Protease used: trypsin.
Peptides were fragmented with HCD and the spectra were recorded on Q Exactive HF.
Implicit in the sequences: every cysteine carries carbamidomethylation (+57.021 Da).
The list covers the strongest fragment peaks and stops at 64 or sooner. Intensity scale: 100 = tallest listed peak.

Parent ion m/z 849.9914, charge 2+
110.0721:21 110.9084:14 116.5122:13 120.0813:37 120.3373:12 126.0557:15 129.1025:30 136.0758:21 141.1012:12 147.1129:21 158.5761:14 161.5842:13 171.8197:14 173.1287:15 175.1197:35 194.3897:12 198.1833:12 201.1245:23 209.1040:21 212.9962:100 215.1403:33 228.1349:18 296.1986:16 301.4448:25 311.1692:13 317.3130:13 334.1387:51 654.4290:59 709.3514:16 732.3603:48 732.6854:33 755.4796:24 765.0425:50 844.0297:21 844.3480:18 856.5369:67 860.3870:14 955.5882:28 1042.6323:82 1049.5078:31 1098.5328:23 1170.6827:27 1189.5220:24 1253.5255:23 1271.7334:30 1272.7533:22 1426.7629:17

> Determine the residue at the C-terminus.
R, arginine.

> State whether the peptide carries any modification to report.
None.

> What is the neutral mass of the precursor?
Evaluating 2 × (m/z − 1.00728) gives 1697.968 Da.

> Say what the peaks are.
mz,ion
173.1287,a2
175.1197,y1
201.1245,b2
296.1986,b3-H2O
654.4290,y6
755.4796,y7
856.5369,y8
955.5882,y9
1042.6323,y10
1170.6827,y11
1271.7334,y12

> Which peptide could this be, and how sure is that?
VTLNTQSVTTPVGIIR
Probability: 0.99